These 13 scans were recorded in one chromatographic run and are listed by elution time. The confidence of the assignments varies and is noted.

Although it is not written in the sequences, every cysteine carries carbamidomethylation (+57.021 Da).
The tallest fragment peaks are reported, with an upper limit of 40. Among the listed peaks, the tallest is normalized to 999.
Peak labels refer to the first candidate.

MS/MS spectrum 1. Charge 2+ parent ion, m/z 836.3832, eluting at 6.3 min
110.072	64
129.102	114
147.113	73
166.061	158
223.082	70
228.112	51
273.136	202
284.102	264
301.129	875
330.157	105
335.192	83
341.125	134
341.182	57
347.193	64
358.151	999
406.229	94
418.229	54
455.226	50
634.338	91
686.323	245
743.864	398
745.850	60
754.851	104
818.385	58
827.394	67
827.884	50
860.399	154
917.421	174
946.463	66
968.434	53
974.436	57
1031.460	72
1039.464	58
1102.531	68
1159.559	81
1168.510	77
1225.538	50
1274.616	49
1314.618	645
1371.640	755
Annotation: -
Proposed peptide: no peptide assigned
Precursor neutral mass: 1670.752 Da

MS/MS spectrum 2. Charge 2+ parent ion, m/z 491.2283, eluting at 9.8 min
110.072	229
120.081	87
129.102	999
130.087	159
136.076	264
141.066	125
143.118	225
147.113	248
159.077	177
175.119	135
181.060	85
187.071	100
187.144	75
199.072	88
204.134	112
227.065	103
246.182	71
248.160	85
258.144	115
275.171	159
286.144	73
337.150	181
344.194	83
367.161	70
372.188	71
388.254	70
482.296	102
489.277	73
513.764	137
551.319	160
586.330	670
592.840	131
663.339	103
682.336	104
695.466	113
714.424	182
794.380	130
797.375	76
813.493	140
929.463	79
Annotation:
y1 +K: 147.113
y2 +V: 246.182
y1-H2O: 129.102
y1-NH3: 130.087
b2-H2O: 227.065
imm. F: 120.081
Proposed peptide: EDENFTVK
Est. probability: 0.70
Precursor neutral mass: 980.442 Da

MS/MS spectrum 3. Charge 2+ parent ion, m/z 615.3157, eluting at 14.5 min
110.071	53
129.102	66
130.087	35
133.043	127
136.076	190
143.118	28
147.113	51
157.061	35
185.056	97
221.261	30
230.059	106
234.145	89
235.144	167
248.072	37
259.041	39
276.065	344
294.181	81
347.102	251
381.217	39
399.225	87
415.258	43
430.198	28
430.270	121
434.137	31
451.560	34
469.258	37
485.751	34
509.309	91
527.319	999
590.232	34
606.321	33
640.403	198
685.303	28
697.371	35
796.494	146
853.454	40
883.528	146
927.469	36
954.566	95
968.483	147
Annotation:
y1 +K: 147.113
y2 +S: 234.145
y4 +PV: 430.270
y5 +P: 527.319
y6 +L: 640.403
y8 +GV: 796.494
y9 +S: 883.528
y10 +A: 954.566
b2 +CD: 276.065
b3 +A: 347.102
b4 +S: 434.137
y1-H2O: 129.102
y1-NH3: 130.087
y5-H2O: 509.309
b7-H2O: 685.303
a1: 133.043
a2: 248.072
internal-PPV: 294.181
internal-PPVS: 381.217
Proposed peptide: CDASGVLPPVSK
Est. probability: 0.99
Chemical formula: C52H88N14O18S
Monoisotopic mass: 1228.6122 Da
Intensity explained: 69%
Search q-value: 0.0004
Protein match: Phosphoenolpyruvate carboxykinase (ATP) (PCK1, P10963)
Protein positions: 365-376
Organism: Saccharomyces cerevisiae
Precursor neutral mass: 1228.617 Da
Residues the ladder does not order: C1-D2, G5-V6, P9-V10

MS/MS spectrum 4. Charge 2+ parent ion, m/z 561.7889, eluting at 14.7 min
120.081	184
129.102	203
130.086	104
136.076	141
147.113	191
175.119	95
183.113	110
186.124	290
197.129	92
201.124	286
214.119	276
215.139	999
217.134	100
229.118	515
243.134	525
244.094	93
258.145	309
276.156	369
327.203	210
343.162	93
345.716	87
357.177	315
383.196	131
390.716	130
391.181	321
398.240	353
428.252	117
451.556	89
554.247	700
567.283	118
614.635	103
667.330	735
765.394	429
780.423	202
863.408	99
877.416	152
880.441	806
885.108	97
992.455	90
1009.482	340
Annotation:
y1 +K: 147.113
y2 +E: 276.156
y3 +D: 391.181
y4 +Y: 554.247
y5 +I: 667.330
y7 +NV: 880.441
y8 +E: 1009.482
b2 +LE: 243.134
b3 +N: 357.177
y1-H2O: 129.102
y1-NH3: 130.086
y2-H2O: 258.145
y7-NH3: 863.408
y8-NH3: 992.455
a2: 215.139
internal-NV-CO: 186.124
internal-NV: 214.119
internal-EN: 244.094
internal-NVI: 327.203
internal-ENV: 343.162
imm. Y: 136.076
Proposed peptide: LENVIYDEK
Est. probability: 0.99
Chemical formula: C50H79N11O18
Monoisotopic mass: 1121.5605 Da
Intensity explained: 68%
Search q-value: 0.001
Protein match: Phosphoenolpyruvate carboxykinase (ATP) (PCK1, P10963)
Protein positions: 312-320
Organism: Saccharomyces cerevisiae
Precursor neutral mass: 1121.563 Da
Residues the ladder does not order: none

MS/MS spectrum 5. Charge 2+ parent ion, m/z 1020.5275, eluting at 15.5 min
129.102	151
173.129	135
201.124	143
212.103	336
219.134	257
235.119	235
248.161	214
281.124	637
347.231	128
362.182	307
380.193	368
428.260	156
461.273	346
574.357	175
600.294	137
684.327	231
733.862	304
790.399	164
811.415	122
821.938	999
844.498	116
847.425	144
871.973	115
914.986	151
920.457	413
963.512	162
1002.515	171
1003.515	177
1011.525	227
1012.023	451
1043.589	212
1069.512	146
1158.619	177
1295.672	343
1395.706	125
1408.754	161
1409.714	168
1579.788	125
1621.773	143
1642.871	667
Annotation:
y2 +TK: 248.161
y3 +V: 347.231
y4 +N: 461.273
y5 +I: 574.357
y8 +GNV: 844.498
y10 +AQ: 1043.589
y11 +D: 1158.619
y12 +H: 1295.672
y13 +L: 1408.754
y15 +PH: 1642.871
y15²⁺: 821.938
y17²⁺ +SV: 914.986
y18²⁺ +P: 963.512
b2 +NP: 212.103
b13²⁺: 684.327
b14²⁺ +V: 733.862
b15 +I: 1579.788
b15²⁺: 790.399
b16²⁺ +N: 847.425
y1-H2O: 129.102
b3-H2O: 281.124
b4-H2O: 380.193
parent-H2O²⁺: 1011.525
parent-NH3²⁺: 1012.023
internal-VT-CO: 173.129
internal-VT: 201.124
internal-PH: 235.119
internal-PHLHD: 600.294
Proposed peptide: NPSVPHLHDAQGNVINVTK
Est. probability: 0.90
Chemical formula: C88H142N28O28
Monoisotopic mass: 2039.0548 Da
Intensity explained: 77%
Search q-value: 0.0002
Precursor neutral mass: 2039.040 Da
Residues the ladder does not order: S3-V4, P5-H6, A10-Q11, G12-N13, T18-K19

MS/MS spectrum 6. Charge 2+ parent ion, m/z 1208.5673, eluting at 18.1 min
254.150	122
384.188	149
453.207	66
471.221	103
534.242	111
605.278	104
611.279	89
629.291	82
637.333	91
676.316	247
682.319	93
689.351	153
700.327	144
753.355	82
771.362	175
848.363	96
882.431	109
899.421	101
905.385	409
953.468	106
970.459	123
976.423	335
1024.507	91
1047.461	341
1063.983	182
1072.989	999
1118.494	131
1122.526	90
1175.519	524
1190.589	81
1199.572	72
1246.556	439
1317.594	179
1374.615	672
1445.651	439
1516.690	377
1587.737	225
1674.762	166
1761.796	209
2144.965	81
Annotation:
y4: 534.242
y5 +A: 605.278
y6 +A: 676.316
y8 +GD: 848.363
y9 +G: 905.385
y10 +A: 976.423
y11 +A: 1047.461
y12 +A: 1118.494
y13 +G: 1175.519
y14 +A: 1246.556
y15 +A: 1317.594
y16 +G: 1374.615
y17 +A: 1445.651
y18 +A: 1516.690
y19 +A: 1587.737
y20 +S: 1674.762
y21 +S: 1761.796
y26: 2144.965
y26²⁺: 1072.989
y27²⁺ +V: 1122.526
y26-H2O²⁺: 1063.983
b3-H2O: 254.150
b8-H2O: 637.333
b11-H2O: 882.431
b12-H2O: 953.468
b13-H2O: 1024.507
parent-H2O²⁺: 1199.572
internal-PTGGA: 384.188
internal-PTGGAS: 471.221
Proposed peptide: ATVPTGGASSAAAGAAGAAAGGDAAEEEK
Est. probability: 0.99
Chemical formula: C97H158N30O42
Monoisotopic mass: 2415.1150 Da
Intensity explained: 86%
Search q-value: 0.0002
Protein match: Large ribosomal subunit protein P2B (RPP2B, P02400)
Protein positions: 64-92
Organism: Saccharomyces cerevisiae
Precursor neutral mass: 2415.120 Da
Residues the ladder does not order: A1-T2, P4-A8, G22-D23, E26-K29

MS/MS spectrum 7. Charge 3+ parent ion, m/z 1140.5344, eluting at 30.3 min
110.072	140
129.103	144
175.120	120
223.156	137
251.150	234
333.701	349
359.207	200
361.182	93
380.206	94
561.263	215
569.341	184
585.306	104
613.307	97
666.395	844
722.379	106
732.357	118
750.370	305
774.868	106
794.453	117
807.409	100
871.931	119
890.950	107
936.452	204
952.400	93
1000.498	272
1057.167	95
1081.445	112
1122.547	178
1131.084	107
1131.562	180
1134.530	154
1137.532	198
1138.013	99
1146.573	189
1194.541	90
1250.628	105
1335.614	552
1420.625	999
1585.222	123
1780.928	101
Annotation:
y1 +R: 175.120
y3 +GE: 361.182
y5 +AE: 561.263
y8 +EFD: 952.400
y9 +E: 1081.445
y10 +I: 1194.541
y12 +PE: 1420.625
y13²⁺ +K: 774.868
y19²⁺: 1137.532
y23²⁺: 1335.614
y27²⁺: 1585.222
y27³⁺: 1057.167
b2 +HL: 251.150
b5 +FNT: 613.307
b6 +H: 750.370
b10: 1146.573
b14²⁺: 807.409
b15²⁺ +E: 871.931
b16²⁺ +E: 936.452
b17²⁺ +K: 1000.498
b3-H2O: 380.206
b6-H2O: 732.357
a2: 223.156
a6: 722.379
parent-H2O³⁺: 1134.530
imm. H: 110.072
Proposed peptide: HLFNTHPGLEPIQEEEKPEIEEFDAEGER
Est. probability: 0.99
Chemical formula: C150H223N39O53
Monoisotopic mass: 3418.5953 Da
Intensity explained: 64%
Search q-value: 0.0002
Protein match: Fimbrin (SAC6, P32599)
Protein positions: 384-412
Organism: Saccharomyces cerevisiae
Precursor neutral mass: 3418.581 Da
Residues the ladder does not order: H1-L2, F3-T5, P7-E10, P11-E14, P18-E19, E22-D24, A25-E26, G27-E28

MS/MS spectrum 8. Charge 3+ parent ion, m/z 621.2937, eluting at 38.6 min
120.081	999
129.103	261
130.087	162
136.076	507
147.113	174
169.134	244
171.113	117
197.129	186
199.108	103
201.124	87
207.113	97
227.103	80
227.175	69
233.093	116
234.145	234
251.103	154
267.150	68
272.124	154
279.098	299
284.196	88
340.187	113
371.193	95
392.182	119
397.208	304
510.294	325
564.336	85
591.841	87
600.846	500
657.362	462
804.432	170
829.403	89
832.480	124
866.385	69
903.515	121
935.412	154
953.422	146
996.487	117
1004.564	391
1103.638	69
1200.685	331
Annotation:
y1 +K: 147.113
b9: 935.412
y1-H2O: 129.103
y1-NH3: 130.087
imm. F: 120.081
Proposed peptide: SGISKMSDESFAELMTK selected as M+1
Est. probability: 0.60
Precursor neutral mass: 1860.859 Da (M+1 peak)

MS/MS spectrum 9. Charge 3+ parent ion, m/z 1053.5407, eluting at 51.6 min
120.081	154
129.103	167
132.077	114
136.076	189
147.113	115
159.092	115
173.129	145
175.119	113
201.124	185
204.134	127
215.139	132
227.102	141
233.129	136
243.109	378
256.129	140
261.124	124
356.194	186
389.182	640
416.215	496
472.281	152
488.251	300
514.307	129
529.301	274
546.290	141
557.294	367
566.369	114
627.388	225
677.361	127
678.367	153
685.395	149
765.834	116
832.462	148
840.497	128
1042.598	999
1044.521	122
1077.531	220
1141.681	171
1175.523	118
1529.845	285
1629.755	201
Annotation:
y1 +K: 147.113
y2 +G: 204.134
y4 +PD: 416.215
y5 +L: 529.301
y7 +GV: 685.395
y8 +F: 832.462
y10 +PL: 1042.598
y11 +V: 1141.681
y14 +PYQ: 1529.845
b2 +NQ: 243.109
b3 +L: 356.194
b14: 1629.755
y1-H2O: 129.103
internal-LS-CO: 173.129
internal-LS: 201.124
internal-PY-CO: 233.129
internal-PY: 261.124
internal-PYQ: 389.182
internal-VPYQ: 488.251
internal-PLFGV: 514.307
internal-PLFGVL: 627.388
imm. F: 120.081
imm. Y: 136.076
Proposed peptide: NQLSTEEKDQLEDVPYQVPLFGVLPDGK
Est. probability: 0.90
Chemical formula: C141H220N34O48
Monoisotopic mass: 3157.5819 Da
Intensity explained: 70%
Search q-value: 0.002
Protein match: Protein TMA108 (TMA108, P40462)
Protein positions: 517-544
Organism: Saccharomyces cerevisiae
Precursor neutral mass: 3157.600 Da
Residues the ladder does not order: N1-Q2, S4-V14, P15-Q17, P19-L20, G22-V23, P25-D26

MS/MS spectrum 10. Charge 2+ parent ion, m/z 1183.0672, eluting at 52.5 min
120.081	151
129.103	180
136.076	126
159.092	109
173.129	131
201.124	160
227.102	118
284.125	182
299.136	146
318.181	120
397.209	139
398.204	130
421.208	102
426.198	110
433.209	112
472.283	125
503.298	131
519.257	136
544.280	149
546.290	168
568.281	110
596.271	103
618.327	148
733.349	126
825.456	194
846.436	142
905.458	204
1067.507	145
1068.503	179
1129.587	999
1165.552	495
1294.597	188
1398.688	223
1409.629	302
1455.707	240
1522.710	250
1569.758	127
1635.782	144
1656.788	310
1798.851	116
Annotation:
y4: 503.298
y5 +D: 618.327
y6 +D: 733.349
y7 +L: 846.436
y10 +PSV: 1129.587
y13 +PGD: 1398.688
y14 +G: 1455.707
y15 +N: 1569.758
y16 +S: 1656.788
b5: 596.271
a5: 568.281
internal-GLF: 318.181
internal-DGLF: 433.209
imm. F: 120.081
imm. Y: 136.076
Proposed peptide: YDGLFISNGPGDPSVLDDLSQR
Est. probability: 0.90
Chemical formula: C103H157N27O37
Monoisotopic mass: 2364.1234 Da
Intensity explained: 42%
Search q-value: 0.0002
Protein match: Multifunctional protein URA2 (URA2, P07259)
Protein positions: 265-286
Organism: Saccharomyces cerevisiae
Precursor neutral mass: 2364.120 Da
Residues the ladder does not order: Y1-F5, P10-D12, P13-V15, L19-R22

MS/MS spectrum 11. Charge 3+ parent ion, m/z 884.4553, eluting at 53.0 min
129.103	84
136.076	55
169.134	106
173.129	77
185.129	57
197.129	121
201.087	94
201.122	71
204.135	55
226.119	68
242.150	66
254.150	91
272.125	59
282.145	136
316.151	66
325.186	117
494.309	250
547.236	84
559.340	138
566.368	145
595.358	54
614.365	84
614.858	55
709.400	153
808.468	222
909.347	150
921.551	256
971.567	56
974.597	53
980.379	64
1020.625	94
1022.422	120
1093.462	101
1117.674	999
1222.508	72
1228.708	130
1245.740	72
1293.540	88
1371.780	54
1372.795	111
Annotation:
y4: 494.309
y5 +T: 595.358
y6 +N: 709.400
y7 +V: 808.468
y8 +I: 921.551
y9 +V: 1020.625
y10 +P: 1117.674
y10²⁺: 559.340
y11 +Q: 1245.740
b2 +IS: 201.122
b3 +D: 316.151
b8: 909.347
b9 +L: 1022.422
b10 +A: 1093.462
b11 +E: 1222.508
b12 +A: 1293.540
y1-H2O: 129.103
y11-NH3: 1228.708
y11-H2O²⁺: 614.365
y11-NH3²⁺: 614.858
a2: 173.129
internal-PV-CO: 169.134
internal-LA: 185.129
internal-PV: 197.129
internal-AE: 201.087
internal-QP: 226.119
internal-LQ: 242.150
internal-AEA: 272.125
internal-QPV: 325.186
imm. Y: 136.076
Proposed peptide: ISDYDADELAEALQPVIVNTPHLK
Est. probability: 0.99
Chemical formula: C118H187N29O40
Monoisotopic mass: 2650.3490 Da
Intensity explained: 83%
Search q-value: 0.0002
Protein match: Ribosome-associated complex subunit SSZ1 (SSZ1, P38788)
Protein positions: 386-409
Organism: Saccharomyces cerevisiae
Precursor neutral mass: 2650.344 Da
Residues the ladder does not order: I1-S2, Y4-E8, P21-K24

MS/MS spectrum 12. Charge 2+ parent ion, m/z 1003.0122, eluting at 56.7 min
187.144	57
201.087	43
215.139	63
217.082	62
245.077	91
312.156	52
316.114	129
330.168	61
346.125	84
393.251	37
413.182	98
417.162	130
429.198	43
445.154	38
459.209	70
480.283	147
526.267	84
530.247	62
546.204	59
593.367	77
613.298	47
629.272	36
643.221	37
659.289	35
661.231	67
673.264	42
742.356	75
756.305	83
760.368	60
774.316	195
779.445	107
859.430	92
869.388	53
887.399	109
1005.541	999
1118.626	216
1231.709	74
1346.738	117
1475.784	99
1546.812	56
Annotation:
y3 +FVK: 393.251
y4 +S: 480.283
y5 +L: 593.367
y6 +W: 779.445
y8 +PE: 1005.541
y9 +I: 1118.626
y10 +L: 1231.709
y11 +D: 1346.738
y12 +E: 1475.784
y13 +A: 1546.812
b2 +IT: 215.139
b3 +D: 330.168
b4 +E: 459.209
b5 +A: 530.247
b6 +E: 659.289
b7 +D: 774.316
b8 +L: 887.399
b3-H2O: 312.156
b7-H2O: 756.305
b8-H2O: 869.388
a2: 187.144
internal-EA: 201.087
internal-TD: 217.082
internal-DE: 245.077
internal-DEA: 316.114
internal-TDE: 346.125
internal-PEW: 413.182
internal-TDEA: 417.162
internal-AEDL: 429.198
internal-DEAE: 445.154
internal-IPEW: 526.267
internal-PEWLS: 613.298
internal-PEWLSF: 760.368
Proposed peptide: ITDEAEDLIPEWLSFVK
Est. probability: 0.99
Chemical formula: C93H141N19O30
Monoisotopic mass: 2004.0092 Da
Intensity explained: 90%
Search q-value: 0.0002
Precursor neutral mass: 2004.010 Da
Residues the ladder does not order: I1-T2, P10-E11, F15-K17

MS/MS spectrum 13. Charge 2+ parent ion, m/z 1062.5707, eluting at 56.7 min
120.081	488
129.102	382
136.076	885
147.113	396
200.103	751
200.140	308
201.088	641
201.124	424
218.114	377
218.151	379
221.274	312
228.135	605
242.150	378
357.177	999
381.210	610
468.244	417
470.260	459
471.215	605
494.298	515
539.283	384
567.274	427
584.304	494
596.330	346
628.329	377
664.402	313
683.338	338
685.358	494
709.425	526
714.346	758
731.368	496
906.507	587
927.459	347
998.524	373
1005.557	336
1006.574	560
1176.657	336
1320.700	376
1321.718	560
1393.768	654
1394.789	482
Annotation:
y2 +QA: 218.114
y6: 628.329
y7 +G: 685.358
y14: 1393.768
b2 +NL: 228.135
b4 +QD: 471.215
b5 +L: 584.304
b6 +F: 731.368
b9 +PGI: 998.524
y2-H2O: 200.103
y2-NH3: 201.088
b5-NH3: 567.274
b6-NH3: 714.346
a2: 200.140
internal-LQD: 357.177
internal-LQDL: 470.260
internal-PEAIQ: 539.283
imm. F: 120.081
Proposed peptide: NLQDLFPGIISQLGPEAIQA
Est. probability: 0.90
Chemical formula: C96H154N24O30
Monoisotopic mass: 2123.1263 Da
Intensity explained: 50%
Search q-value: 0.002
Protein match: Nascent polypeptide-associated complex subunit beta-1 (EGD1, Q02642)
Protein positions: 98-117
Organism: Saccharomyces cerevisiae
Precursor neutral mass: 2123.127 Da
Residues the ladder does not order: N1-L2, Q3-D4, P7-I9, I10-L13, P15-I18, Q19-A20

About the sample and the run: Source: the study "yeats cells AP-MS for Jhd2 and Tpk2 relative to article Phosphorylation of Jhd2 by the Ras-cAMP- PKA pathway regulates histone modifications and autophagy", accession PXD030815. Source organism: Saccharomyces cerevisiae. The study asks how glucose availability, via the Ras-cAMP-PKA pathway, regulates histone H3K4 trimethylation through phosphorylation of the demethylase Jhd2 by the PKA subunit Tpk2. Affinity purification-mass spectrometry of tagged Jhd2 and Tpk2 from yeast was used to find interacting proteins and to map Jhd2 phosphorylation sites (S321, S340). Conditions of this sample: material: affinity-purified protein complexes from cell lysate; medium: YPD rich medium; time: grown to OD600 1.0; extract: anti-FLAG or IgG bead affinity purification, on-bead trypsin digest. Digest: trypsin. Which instrument and fragmentation? Q Exactive HF and HCD.